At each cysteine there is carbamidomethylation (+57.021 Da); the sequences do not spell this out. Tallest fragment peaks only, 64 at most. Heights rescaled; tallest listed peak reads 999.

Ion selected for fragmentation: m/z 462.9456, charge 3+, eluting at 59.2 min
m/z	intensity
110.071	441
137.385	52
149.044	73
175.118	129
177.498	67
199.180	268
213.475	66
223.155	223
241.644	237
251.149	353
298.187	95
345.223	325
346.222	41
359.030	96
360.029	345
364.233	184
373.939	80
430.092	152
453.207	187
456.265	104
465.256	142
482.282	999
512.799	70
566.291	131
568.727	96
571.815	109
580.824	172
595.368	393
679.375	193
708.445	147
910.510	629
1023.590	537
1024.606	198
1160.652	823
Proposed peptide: LLHLSDILHK(ac)R, probability 0.90
PTMs: acetylation on K10; Formula: C63H107N19O16; Theoretical neutral mass: 1385.8143 Da; Precursor mass error: +0.5 ppm; Explained intensity: 81%; Cleavages seen: 8 of 10; Protein's organism: Staphylococcus aureus; Order not fixed by the main ion series: S5-D6
Peak assignments:
ion	m/z
Imm-H	110.071
y1+	175.118
a2+	199.180
int LH-CO	223.155
y3++	241.644
int LH	251.149
y4++	298.187
y2+	345.223
b3-H2O+	346.222
b3+	364.233
int HLSD	453.207
y3-NH3+	465.256
y3+	482.282
b9-H2O++	512.799
y9++	580.824
y4+	595.368
b6+	679.375
y5+	708.445
y7+	910.510
y8+	1023.590
y9+	1160.652

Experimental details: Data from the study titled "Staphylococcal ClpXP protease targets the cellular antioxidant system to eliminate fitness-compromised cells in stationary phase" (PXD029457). Sample species: Staphylococcus aureus. Enzymatic digestion was performed using trypsin. The measurements were made on Orbitrap Fusion Lumos.